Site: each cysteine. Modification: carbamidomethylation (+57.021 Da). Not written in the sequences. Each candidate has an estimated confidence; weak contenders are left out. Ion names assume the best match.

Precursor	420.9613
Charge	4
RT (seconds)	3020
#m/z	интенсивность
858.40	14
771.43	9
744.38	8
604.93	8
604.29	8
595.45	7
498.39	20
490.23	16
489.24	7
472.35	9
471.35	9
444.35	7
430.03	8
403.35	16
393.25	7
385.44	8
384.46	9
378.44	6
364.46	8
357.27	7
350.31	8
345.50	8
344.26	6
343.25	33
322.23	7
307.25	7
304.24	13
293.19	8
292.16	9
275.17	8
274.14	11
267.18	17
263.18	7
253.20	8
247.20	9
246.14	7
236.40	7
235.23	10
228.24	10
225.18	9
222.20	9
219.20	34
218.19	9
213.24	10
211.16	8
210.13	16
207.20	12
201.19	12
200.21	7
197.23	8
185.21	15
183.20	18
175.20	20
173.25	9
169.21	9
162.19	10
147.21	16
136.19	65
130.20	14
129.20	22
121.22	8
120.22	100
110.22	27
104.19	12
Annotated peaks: 175.20 y1+, 246.14 y2+, 343.25 y3+, 490.23 y4+, 771.43 y7+, 858.40 y8+, 430.03 y8++, 498.39 y9++, 604.29 y11++, 247.20 b2+, 228.24 y2-H2O+, 489.24 y9-H2O++, 595.45 y11-H2O++, 219.20 a2+, 403.35 b7-H2O++ or y11+++, 110.22 Imm-H, 120.22 Imm-F
Ranked matches:
* FVLNPDHSSGHFPAR (prob. 0.99)
Modified residues: none
Molecular formula: C76H109N23O21
Calculated mass: 1679.8168 Da
Explained intensity: 40%
Backbone bonds with an ion: 9 of 14
Neutral mass: 1679.816 Da
Residues whose order the peaks leave open: F1-V2, L3-N4, P5-D6, S9-H11

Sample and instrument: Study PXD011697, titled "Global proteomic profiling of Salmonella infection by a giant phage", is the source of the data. The biological material was derived from Salmonella phage SPN3US. Protein cleavage by trypsin. Data were collected on Orbitrap Fusion Lumos. Fragment masses are of low resolution, good to about 0.5 m/z.